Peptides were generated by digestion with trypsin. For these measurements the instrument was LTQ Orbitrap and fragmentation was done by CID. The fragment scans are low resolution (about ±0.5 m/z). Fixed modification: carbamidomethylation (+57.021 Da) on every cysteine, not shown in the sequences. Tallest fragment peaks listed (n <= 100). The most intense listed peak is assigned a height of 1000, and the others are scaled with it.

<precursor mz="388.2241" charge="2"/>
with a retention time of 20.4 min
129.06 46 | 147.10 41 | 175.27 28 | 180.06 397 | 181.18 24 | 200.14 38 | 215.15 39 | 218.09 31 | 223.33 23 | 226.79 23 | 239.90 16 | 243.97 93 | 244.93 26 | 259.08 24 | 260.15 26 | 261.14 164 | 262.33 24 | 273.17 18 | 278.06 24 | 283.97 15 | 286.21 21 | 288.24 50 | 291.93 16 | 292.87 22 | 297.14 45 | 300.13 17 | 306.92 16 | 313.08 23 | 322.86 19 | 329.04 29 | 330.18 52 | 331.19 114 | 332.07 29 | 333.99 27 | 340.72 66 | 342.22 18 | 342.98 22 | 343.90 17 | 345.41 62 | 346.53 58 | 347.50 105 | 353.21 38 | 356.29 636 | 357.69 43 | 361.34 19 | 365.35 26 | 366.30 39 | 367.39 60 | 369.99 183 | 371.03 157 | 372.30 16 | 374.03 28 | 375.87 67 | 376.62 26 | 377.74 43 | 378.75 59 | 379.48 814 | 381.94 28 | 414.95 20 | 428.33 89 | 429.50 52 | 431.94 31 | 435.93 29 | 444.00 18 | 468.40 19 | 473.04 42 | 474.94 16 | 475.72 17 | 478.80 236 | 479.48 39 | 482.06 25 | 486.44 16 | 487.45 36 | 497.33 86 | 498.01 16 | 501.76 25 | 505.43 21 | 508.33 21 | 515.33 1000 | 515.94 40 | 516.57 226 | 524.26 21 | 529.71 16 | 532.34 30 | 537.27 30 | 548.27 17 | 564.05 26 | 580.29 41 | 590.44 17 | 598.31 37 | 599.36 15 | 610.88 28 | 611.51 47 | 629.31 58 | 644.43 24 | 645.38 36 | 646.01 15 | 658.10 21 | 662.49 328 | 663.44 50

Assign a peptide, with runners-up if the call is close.
IM[+15.9949]SPLAK
Estimated confidence: 99%

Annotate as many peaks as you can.
y_5 = 515.33, precursor-18^2 = 379.48, y_6 = 662.49, b_2 = 261.14, y_3 = 331.19, y_4 = 428.33, y_5-18 = 497.33, b_6 = 629.31, b_3-18 = 330.18, y_6 13C = 663.44, y_1 = 147.10, y_2-18 = 200.14, y_6-17 = 645.38, y_2 = 218.09

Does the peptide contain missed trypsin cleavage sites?
None.

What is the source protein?
Lysine--tRNA ligase (Tb08.29O9.340, Q580G3), residues 455 to 461.

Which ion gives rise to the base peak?
The ion observed at m/z 515.33 is y_5. It represents the last 5 residues (SPLAK), charge 1+.

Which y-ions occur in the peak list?
y1, y2, y3, y4, y5 and y6.